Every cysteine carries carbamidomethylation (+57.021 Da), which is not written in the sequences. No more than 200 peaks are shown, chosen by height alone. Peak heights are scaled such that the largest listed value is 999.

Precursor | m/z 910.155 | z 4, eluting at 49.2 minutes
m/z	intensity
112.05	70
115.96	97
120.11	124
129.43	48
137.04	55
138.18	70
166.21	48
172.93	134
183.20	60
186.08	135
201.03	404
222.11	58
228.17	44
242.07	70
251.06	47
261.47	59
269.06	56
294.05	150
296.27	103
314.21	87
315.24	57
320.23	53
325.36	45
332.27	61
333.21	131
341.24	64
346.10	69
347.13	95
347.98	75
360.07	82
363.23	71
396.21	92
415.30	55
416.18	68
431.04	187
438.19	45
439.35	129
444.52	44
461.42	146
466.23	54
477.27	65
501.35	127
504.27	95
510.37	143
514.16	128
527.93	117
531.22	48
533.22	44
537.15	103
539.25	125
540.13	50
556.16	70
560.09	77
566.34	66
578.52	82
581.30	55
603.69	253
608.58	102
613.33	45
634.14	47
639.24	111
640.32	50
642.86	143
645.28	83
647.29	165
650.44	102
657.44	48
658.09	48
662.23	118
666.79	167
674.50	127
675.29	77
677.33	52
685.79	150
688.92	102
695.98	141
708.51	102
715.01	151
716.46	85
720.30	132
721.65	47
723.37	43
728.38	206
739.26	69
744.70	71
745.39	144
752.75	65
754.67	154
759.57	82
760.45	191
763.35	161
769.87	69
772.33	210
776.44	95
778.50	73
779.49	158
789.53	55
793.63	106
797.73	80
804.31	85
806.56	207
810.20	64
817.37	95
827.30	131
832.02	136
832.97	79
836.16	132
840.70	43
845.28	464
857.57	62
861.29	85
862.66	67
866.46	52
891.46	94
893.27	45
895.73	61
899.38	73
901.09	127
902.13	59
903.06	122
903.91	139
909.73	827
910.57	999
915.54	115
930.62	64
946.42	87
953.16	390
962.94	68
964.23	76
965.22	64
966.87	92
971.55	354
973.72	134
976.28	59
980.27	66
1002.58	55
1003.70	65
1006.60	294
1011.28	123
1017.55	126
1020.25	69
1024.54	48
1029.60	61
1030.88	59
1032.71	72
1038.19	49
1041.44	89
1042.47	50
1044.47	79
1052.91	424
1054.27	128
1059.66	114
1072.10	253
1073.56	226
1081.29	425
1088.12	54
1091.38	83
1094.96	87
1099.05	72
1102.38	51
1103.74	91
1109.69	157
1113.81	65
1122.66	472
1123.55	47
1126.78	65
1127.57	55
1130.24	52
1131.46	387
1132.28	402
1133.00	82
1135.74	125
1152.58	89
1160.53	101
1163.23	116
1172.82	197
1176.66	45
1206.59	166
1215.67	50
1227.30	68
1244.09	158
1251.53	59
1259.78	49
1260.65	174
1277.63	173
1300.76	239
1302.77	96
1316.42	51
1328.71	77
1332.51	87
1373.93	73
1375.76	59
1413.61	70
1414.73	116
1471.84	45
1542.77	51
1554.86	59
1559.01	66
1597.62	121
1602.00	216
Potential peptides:
#1 EALFAEDDEADAVTGGAATDEKPSESNNEAAADKAAG, probability 99%
Modifications: none | Intensity explained: 16% | Bonds covered: 13 of 36 | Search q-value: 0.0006 | Protein: Trigger factor (tig, A9W5F4) | Position in protein: 442-478
Peak identities: 120.11 F immonium, 183.20 b_2-H2O, 201.03 b_2, 296.27 b_3-H2O, 314.21 b_3, 461.42 y_5 or b_4, 674.50 y_8, 776.44 b_7, 891.46 b_8, 953.16 y_19++, 1052.91 y_22++, 1073.56 b_10-H2O, 1081.29 y_23++, 1131.46 y_24++, 1152.58 b_23++, 1206.59 b_11, 1260.65 b_25++, 1277.63 b_12

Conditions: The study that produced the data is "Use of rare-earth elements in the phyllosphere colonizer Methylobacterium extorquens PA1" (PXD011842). Biological source: Methylorubrum extorquens PA1. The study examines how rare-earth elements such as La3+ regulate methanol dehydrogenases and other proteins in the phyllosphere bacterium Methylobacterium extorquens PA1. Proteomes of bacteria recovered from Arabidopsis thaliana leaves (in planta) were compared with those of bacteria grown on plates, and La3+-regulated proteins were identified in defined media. Sample conditions: strain: PA1; material: bacterial cells. enzyme=trypsin. Acquired on Orbitrap Fusion with HCD. Expect fragment mass errors of up to 0.5 m/z.